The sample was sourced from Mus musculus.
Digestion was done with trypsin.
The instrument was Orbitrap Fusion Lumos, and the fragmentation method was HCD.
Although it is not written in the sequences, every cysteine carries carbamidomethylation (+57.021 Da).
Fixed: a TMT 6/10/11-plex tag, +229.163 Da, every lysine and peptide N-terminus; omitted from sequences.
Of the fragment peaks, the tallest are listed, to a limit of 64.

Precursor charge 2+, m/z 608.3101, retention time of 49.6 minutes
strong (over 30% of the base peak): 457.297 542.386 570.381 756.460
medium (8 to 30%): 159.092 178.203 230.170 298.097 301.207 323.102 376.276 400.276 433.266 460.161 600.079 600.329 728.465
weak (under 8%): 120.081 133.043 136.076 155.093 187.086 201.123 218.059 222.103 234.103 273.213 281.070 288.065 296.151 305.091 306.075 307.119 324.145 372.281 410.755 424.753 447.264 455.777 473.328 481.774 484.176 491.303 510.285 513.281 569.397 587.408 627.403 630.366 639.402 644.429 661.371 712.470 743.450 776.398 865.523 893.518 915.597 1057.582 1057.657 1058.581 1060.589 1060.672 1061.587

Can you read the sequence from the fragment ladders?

At charge 2+, a precursor m/z of 608.3101 gives a neutral mass of 1214.606 Da.

Series: b; read from: N-terminus; start: a proton (1.007):
b1 301.207: +300.200 = A with the terminal +229.16
b2 400.276: +99.069 = V
b3 457.297: +57.021 = G
b4 570.381: +113.084 = L/I
b5 756.460: +186.079 = W
b6 893.518: +137.058 = H
MH+ minus water minus the last b ion: 304.08 = a stretch that the mass alone does not identify

Partial sequence: AVGLWH[gap 304.08]. L is written for L/I.

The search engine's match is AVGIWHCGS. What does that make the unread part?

C(cam)GS weighs 304.084, for the gap of 304.08.
Calculated mass 1214.607 Da; observed 1214.606 Da.

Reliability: 99%
Annotated peaks:
323.102,y3
460.161,y4
301.207,b1
400.276,b2
457.297,b3
570.381,b4
756.460,b5
893.518,b6
447.264,b6 2+
305.091,y3-H2O
273.213,a1
372.281,a2
542.386,a4
728.465,a5
865.523,a6
218.059,internal CG
296.151,internal WH-CO
298.097,internal HC
324.145,internal WH
484.176,internal WHC
133.043,Imm-C(cam)
159.092,Imm-W
230.170,intact tag